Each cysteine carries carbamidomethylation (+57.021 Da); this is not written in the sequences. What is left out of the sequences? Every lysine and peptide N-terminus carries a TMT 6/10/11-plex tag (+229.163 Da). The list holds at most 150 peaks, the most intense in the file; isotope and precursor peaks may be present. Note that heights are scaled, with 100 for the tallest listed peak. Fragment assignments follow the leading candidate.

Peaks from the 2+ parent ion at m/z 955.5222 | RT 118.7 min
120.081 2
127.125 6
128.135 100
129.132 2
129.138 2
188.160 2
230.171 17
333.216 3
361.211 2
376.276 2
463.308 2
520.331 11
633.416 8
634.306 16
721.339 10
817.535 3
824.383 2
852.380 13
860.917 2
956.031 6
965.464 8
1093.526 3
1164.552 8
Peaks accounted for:
128.135 tag reporter
230.171 tag ion
634.306 b4
852.380 b6
520.331 y3
721.339 b5
633.416 y4
965.464 b7
1164.552 b9
127.125 tag reporter
1093.526 b8
817.535 y6
333.216 a1
376.276 y1
361.211 b1
129.132 tag reporter
129.138 tag reporter
463.308 y2
824.383 a6
Peptide matches: {"MSADSMLQALLGSK": "99%"}
Mods: only the fixed ones | Formula: C76[13C]8H146N18[15N]2O25S2 | Theoretical neutral mass: 1909.0419 Da | Matched intensity: 95% | Protein: Troponin I type 2B (skeletal, fast), Tandem duplicate 2 (tnni2b.2, Q6DHP2) | Order not shown by the fragments: S2-D4

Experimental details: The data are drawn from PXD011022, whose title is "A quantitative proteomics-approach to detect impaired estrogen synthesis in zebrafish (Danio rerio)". Source species: Danio rerio. Sample details: material: liver; time: 21 days exposure. Digest: trypsin. Which instrument? Q Exactive.